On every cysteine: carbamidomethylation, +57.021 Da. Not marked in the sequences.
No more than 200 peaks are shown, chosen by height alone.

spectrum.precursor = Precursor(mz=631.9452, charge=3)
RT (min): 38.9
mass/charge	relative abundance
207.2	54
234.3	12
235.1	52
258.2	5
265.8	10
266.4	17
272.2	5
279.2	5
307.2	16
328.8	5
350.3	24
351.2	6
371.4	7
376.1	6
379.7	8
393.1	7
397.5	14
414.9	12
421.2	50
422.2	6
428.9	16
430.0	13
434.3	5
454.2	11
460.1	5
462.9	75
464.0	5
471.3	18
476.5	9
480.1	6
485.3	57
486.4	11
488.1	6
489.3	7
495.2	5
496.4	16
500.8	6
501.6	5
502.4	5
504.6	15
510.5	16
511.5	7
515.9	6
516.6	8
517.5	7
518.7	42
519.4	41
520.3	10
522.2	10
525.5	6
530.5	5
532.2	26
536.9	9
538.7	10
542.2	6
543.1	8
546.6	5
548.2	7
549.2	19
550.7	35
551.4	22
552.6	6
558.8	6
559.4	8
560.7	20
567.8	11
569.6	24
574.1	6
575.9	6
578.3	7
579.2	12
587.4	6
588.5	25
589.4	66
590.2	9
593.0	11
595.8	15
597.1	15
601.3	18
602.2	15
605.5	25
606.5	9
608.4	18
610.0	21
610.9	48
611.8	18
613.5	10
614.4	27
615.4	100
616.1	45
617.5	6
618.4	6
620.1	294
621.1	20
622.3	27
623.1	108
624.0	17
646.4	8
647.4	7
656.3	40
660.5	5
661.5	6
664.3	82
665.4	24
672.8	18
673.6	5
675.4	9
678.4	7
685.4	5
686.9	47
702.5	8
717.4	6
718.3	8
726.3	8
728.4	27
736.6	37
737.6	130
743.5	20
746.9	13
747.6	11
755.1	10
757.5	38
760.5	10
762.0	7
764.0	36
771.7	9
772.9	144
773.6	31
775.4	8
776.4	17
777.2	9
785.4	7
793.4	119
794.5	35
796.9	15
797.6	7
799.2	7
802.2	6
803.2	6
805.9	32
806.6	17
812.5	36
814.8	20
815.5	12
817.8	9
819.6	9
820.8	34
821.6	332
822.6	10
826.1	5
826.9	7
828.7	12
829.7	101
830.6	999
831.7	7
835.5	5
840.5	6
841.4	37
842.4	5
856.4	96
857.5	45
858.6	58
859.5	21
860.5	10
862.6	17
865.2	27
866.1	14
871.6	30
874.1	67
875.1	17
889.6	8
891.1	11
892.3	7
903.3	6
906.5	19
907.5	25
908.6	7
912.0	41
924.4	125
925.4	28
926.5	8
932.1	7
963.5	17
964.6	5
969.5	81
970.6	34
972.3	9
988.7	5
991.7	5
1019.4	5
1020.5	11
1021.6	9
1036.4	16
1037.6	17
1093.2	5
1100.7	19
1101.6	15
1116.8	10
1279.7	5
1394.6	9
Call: AYDATTHFETTCDDIK[Label:13C(6)]
Confidence in the match: very strong, 99%
Modifications: a heavy SILAC label on K16
Molecular formula: C74[13C]6H118N20O31S
Theoretical neutral mass: 1892.8194 Da
Precursor mass error: -3.0 ppm
Matched intensity: 48%
Cleavages seen: 12 of 15
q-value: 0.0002
Taxon: Mus musculus
Matched peaks: 656.3 [y5+] | 858.6 [y7+] | 686.9 [y11++] | 737.6 [y12++] | 772.9 [y13++] | 830.6 [y14++] | 912.0 [y15++] | 235.1 [b2+] | 350.3 [b3+] | 421.2 [b4+] | 623.1 [b6+] | 907.5 [b8+] | 518.7 [b9++] | 569.6 [b10++] | 620.1 [b11++] | 814.8 [b14++] | 871.6 [b15++] | 841.4 [y7-NH3+] | 969.5 [y8-H2O+] | 821.6 [y14-H2O++] | 207.2 [a2+] | 351.2 [b3+ isotope] | 422.2 [b4+ isotope] | 624.0 [b6+ isotope] | 842.4 [y7-NH3+ isotope] | 859.5 [y7+ isotope] | 908.6 [b8+ isotope] | 970.6 [y8-H2O+ isotope]

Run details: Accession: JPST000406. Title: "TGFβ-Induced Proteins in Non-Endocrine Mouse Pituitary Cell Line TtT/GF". The sample was taken from Mus musculus. Sample conditions: strain: TtT/GF; material: cultured cells; silac mix: vehicle (light) and TGFβ (heavy); fraction: fraction 2. Protease for the digest: trypsin. Data were collected on LTQ Orbitrap. Fragment m/z values are accurate only to about 0.5.